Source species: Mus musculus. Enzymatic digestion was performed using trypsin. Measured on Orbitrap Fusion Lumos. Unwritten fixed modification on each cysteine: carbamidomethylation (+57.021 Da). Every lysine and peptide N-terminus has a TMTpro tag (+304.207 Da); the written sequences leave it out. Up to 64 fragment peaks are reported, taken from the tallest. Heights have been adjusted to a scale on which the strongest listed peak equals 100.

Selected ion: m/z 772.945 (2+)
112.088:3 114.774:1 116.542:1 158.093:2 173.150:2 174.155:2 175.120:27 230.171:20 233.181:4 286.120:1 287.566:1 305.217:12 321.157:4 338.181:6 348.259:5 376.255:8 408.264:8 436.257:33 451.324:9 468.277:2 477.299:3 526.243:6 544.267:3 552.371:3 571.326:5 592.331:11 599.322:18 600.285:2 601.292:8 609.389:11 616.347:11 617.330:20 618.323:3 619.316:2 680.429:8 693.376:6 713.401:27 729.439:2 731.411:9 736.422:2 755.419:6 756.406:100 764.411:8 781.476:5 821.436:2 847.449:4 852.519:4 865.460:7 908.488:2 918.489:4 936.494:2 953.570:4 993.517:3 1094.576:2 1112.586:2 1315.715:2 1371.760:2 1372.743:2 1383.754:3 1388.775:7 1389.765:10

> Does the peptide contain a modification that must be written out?
No.

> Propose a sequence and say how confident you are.
ATDTATAGTK (confident)

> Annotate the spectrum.
305.217 is whole tag, 592.331 is b3, 609.389 is y3, 451.324 is y1, 764.411 is b5, 376.255 is b1, 680.429 is y4, 865.460 is b6, 693.376 is b4, 781.476 is y5, 348.259 is a1, 953.570 is y7, 847.449 is b6-H2O, 918.489 is b7-H2O, 852.519 is y6, 477.299 is b2, 552.371 is y2, 993.517 is b8, 936.494 is b7, 736.422 is a5, 1094.576 is b9, 468.277 is y7-H2O^2

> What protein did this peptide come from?
Zinc finger CCCH domain-containing protein 18 (Zc3h18, Q0P678), residues 904 to 913.

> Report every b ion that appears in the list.
b1, b2, b3, b4, b5, b6, b7, b8 and b9.

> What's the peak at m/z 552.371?
The peak at m/z 552.371 comes from y2, that is, the last 2 residues (TK), charge 1+.